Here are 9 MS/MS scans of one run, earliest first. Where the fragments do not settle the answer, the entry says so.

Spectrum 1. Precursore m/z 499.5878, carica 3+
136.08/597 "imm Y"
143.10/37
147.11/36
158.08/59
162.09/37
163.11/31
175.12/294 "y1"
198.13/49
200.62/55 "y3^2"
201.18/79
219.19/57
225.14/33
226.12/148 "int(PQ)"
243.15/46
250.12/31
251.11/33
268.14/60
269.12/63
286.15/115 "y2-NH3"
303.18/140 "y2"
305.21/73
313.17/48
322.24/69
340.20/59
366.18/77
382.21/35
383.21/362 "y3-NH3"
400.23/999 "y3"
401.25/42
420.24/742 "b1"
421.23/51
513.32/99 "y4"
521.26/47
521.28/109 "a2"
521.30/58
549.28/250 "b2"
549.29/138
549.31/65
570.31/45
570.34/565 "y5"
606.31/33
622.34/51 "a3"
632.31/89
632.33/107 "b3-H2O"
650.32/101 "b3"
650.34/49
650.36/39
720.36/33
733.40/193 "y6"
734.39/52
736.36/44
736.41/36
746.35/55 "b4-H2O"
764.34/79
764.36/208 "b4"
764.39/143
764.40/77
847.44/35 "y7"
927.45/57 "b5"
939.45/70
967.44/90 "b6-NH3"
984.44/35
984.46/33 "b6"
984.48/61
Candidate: (+304.21)-DETNYGIPQR (firm)

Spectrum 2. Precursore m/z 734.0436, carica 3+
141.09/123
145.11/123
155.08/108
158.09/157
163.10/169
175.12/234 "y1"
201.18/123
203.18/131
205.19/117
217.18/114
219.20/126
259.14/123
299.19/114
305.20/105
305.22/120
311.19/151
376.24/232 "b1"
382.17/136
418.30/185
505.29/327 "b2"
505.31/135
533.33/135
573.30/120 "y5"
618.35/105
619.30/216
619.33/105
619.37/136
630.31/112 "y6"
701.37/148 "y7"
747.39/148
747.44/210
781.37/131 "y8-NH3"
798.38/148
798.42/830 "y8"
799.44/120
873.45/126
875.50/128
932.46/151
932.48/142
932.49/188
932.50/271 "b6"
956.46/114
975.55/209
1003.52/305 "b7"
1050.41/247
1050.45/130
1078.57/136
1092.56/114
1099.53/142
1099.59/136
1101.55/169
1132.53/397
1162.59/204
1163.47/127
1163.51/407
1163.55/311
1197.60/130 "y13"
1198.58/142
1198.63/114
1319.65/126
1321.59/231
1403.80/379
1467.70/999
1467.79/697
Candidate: (+304.21)-AELEQGAPGSSAPAGPSVDR (good)

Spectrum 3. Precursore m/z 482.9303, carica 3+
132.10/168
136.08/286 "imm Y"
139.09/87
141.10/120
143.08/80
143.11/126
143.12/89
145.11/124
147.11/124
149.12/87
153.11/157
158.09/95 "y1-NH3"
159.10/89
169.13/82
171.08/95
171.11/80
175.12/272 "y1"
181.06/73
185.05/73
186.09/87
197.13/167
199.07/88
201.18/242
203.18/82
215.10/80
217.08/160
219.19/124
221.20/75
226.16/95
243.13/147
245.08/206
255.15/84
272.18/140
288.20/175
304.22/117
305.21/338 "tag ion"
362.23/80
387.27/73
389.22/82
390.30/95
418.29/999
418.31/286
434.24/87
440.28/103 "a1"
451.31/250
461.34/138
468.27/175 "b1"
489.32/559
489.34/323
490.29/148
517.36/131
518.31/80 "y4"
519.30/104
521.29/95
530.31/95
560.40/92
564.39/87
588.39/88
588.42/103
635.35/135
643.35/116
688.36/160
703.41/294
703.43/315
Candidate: (+304.21)-YLYGQPVFR (tentative); or (+304.21)-IYDYNSVIR (speculative)
The evidence is split between these peptides.

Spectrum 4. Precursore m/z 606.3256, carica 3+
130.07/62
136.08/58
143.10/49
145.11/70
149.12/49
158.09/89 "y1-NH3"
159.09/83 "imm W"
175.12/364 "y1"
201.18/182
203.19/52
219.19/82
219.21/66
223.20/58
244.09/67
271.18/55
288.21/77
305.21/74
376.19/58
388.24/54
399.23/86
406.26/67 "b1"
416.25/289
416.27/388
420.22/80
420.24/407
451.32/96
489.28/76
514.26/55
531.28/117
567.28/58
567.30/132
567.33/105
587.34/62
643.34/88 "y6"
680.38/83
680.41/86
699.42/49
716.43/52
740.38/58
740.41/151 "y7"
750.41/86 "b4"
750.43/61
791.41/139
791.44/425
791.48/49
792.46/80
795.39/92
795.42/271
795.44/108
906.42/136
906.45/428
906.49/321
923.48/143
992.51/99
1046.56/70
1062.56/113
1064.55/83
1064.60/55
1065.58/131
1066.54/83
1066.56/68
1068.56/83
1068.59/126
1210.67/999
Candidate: (+304.21)-TTWGVLDPPVGNTR (fair)

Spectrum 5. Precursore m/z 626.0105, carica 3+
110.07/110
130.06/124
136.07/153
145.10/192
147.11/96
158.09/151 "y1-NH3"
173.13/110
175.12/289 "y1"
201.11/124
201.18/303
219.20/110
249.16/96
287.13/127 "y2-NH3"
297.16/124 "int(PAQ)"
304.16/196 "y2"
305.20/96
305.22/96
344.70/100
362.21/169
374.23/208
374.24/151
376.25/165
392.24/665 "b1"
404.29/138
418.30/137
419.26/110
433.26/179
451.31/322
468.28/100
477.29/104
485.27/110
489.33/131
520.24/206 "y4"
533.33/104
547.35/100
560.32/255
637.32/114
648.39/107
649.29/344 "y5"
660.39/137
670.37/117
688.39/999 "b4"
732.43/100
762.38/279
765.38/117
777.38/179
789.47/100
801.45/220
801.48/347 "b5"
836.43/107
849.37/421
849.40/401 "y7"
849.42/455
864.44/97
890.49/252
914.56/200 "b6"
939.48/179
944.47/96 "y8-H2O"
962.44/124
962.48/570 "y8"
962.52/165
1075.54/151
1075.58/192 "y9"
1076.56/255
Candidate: (+304.21)-SPAQILISLESEER (firm)

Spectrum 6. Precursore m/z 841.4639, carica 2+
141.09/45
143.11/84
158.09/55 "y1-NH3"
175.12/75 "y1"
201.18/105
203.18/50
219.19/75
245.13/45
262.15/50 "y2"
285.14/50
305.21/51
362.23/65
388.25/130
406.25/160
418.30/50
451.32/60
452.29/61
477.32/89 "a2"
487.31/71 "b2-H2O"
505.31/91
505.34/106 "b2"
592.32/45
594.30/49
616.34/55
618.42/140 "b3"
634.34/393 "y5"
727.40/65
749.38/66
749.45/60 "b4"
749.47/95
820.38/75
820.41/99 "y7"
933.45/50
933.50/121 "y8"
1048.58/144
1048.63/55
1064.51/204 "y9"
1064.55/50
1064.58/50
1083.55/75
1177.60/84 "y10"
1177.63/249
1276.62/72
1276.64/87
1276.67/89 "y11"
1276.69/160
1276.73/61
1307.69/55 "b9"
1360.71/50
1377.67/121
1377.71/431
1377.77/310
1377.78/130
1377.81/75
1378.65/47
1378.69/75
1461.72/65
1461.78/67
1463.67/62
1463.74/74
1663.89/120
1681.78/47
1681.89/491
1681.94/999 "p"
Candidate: (+304.21)-TVLMLADQMISR (firm)

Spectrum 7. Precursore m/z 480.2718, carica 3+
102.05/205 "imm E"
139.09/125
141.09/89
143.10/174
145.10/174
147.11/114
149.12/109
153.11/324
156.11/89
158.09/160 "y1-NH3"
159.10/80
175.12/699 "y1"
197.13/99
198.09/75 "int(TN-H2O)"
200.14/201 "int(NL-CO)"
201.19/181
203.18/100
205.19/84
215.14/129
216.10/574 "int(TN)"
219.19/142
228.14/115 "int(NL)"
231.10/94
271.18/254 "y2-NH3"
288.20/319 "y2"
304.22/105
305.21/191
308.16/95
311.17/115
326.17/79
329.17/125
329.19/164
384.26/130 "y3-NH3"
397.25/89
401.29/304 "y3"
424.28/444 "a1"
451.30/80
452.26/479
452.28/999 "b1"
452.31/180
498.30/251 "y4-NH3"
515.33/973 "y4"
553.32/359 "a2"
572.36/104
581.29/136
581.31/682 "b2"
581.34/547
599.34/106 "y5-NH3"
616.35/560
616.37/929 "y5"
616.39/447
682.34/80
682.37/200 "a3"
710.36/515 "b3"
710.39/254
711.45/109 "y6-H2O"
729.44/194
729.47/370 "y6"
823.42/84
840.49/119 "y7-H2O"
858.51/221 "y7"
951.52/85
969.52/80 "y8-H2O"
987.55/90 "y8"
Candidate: (+304.21)-FEELTNLIR (firm)

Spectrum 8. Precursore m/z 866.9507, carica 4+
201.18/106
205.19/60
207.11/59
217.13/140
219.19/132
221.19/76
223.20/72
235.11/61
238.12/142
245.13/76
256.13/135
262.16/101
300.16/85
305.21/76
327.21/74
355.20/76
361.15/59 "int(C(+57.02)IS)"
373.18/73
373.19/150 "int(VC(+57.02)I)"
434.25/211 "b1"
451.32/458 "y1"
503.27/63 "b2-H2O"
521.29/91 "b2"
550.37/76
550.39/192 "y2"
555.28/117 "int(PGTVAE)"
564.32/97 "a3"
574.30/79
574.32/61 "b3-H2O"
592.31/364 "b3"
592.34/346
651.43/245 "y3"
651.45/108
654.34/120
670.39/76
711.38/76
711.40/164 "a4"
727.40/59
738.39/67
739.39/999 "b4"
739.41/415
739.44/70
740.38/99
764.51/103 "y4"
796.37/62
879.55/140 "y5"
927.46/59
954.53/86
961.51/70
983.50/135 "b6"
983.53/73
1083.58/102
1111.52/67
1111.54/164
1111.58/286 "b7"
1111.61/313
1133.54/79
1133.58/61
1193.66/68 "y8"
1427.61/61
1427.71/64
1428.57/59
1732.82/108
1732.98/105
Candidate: (+304.21)-ESAFPFQPGTVAEVC(+57.02)ISFDQADLTVK(+304.21) (good)

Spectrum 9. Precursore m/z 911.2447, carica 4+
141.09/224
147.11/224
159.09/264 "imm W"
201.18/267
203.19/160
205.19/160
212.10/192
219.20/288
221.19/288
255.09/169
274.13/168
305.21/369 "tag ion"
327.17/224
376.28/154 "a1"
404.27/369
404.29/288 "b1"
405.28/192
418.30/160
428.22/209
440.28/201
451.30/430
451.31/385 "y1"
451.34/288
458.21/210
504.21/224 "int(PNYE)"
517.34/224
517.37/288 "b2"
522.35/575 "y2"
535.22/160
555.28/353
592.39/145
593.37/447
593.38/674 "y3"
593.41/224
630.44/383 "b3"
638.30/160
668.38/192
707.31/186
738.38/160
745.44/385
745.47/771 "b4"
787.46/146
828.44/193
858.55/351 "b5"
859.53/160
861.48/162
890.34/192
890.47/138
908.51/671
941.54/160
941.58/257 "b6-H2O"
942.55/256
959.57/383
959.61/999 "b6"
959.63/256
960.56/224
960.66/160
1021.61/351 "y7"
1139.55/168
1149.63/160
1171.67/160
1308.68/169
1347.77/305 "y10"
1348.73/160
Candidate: (+304.21)-VILDLTPNYEGQNSWFLPTQIDTVAAK(+304.21) (good)

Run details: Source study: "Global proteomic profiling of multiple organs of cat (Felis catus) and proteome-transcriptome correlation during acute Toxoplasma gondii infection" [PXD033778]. In terms of species, the sample is from Felis catus. Experimental condition: time: 7 days post-infection. Protease used: trypsin. Instrument used: TripleTOF 5600.